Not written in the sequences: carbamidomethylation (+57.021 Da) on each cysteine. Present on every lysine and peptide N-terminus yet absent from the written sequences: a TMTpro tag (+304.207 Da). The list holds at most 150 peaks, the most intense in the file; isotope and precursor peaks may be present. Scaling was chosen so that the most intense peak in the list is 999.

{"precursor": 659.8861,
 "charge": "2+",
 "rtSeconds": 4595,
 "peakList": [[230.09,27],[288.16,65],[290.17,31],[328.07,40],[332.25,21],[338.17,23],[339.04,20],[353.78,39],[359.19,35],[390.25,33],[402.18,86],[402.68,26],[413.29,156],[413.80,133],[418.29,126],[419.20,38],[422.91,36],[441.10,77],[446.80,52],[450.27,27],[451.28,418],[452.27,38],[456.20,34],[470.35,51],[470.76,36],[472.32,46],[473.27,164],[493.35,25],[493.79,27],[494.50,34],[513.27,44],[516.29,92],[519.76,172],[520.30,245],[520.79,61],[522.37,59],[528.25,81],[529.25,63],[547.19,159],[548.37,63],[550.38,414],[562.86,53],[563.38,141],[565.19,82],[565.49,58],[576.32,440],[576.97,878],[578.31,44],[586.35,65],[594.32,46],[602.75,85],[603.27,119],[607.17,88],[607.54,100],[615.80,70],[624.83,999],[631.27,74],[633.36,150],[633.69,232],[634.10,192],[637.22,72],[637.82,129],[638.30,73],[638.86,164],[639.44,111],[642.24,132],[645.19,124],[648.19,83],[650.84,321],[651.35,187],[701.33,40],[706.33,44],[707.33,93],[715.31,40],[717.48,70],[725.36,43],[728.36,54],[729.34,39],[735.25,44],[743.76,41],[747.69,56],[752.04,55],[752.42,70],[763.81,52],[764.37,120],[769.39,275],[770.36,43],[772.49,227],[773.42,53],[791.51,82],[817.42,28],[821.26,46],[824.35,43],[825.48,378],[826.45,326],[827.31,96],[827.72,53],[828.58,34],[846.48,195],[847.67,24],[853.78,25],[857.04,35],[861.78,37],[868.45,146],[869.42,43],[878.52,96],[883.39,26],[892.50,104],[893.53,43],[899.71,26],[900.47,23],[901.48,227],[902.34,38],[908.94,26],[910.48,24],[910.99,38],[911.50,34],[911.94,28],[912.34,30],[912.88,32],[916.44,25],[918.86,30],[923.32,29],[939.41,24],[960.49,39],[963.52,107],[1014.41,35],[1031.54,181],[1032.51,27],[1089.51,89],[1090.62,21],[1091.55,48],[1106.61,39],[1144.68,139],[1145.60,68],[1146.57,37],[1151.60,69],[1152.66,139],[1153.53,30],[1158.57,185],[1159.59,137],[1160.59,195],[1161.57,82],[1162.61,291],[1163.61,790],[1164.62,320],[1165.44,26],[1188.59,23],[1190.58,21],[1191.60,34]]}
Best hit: IEGLENALR
Probability: 99%
Next best: none in contention
Chemical formula: C51[13C]7H100N14[15N]2O18 | Precursor error: -0.0 ppm | Matched intensity: 21% | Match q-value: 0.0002 | Source protein: Sensor histidine kinase (KY5_6663, A0A291QIZ8) | Protein positions: 235-243 | Taxon: Streptomyces formicae | Measured neutral mass: 1317.758 Da | Stretches of unproven order: none
Peak identities: 288.16 -> y2, 359.19 -> y3, 473.27 -> y4, 715.31 -> y6, 772.49 -> y7, 901.48 -> y8, 451.28 -> y8^2, 418.29 -> b1, 547.19 -> b2, 717.48 -> b4, 846.48 -> b5, 960.49 -> b6, 1031.54 -> b7, 1144.68 -> b8, 456.20 -> y4-NH3, 586.35 -> b3-H2O, 390.25 -> a1, 576.32 -> a3, 650.84 -> prec-H2O^2, 419.20 -> b1 iso1, 548.37 -> b2 iso1, 773.42 -> y7 iso1, 847.67 -> b5 iso1, 902.34 -> y8 iso1, 1032.51 -> b7 iso1, 1145.60 -> b8 iso1

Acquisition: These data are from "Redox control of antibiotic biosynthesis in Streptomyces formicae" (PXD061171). The sample was obtained from Streptomyces formicae. The sample: material: whole-cell biomass; medium: SFM agar; time: 5 days growth. The protein sample was treated with trypsin for digestion. For these measurements the instrument was Orbitrap Eclipse and fragmentation was done by CID. Fragments were measured at unit resolution, so match them within 0.5 m/z.